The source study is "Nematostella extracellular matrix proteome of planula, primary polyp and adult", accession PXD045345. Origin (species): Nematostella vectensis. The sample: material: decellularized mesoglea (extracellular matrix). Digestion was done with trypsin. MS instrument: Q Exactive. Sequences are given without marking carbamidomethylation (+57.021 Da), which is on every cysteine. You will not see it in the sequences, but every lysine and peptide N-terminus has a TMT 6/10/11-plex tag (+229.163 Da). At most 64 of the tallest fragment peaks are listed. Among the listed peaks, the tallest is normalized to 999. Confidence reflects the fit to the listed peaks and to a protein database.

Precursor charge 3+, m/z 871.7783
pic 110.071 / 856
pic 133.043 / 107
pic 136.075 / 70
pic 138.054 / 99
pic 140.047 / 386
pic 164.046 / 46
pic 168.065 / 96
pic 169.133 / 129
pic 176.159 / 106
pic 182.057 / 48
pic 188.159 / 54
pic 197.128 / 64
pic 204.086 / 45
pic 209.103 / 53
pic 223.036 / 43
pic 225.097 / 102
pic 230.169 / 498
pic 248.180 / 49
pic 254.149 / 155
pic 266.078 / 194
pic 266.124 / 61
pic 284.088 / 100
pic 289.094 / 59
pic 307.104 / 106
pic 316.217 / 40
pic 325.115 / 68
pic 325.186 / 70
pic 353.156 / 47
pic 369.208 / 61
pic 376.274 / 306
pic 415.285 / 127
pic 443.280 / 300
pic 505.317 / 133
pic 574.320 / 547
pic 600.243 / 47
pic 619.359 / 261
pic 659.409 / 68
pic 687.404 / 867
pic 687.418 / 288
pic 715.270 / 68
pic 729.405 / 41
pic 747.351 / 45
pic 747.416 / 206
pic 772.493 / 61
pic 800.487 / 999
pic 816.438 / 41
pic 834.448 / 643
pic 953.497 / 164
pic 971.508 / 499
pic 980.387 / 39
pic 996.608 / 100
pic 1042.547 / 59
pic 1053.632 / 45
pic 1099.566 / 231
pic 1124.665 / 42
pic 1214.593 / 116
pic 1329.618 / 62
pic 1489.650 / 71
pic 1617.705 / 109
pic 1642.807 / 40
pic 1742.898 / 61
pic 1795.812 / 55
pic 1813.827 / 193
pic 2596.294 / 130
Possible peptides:
1. NVMLLPVGACDDGAHSQNEK, probability 99%
PTMs: only the fixed ones
Theoretical neutral mass: 2612.3093 Da
Precursor mass error: +1.5 ppm
Bond coverage: 17 of 19
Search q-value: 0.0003
Taxon: Nematostella vectensis
Neutral mass: 2612.313 Da
Interpreted peaks:
110.071	immonium H
133.043	immonium C(cam)
169.133	int. PV-CO
197.128	int. PV
209.103	int. AH
225.097	int. HS
230.169	intact tag
254.149	int. PVG
266.124	int. GAH
289.094	int. GAC
316.217	a1
325.186	int. PVGA
353.156	int. HSQ
376.274	y1
415.285	a2
443.280	b2
505.317	y2
574.320	b3
600.243	int. PVGACD
619.359	y3
659.409	a4
687.404	b4
729.405	y4-H2O
747.416	y4
772.493	a5
800.487	b5
816.438	y5-H2O
834.448	y5
953.497	y6-H2O
971.508	y6
996.608	b7
1042.547	y7
1053.632	b8
1099.566	y8
1124.665	b9
1214.593	y9
1329.618	y10
1489.650	y11
1617.705	y13
1642.807	b14
1795.812	y15-H2O
1813.827	y15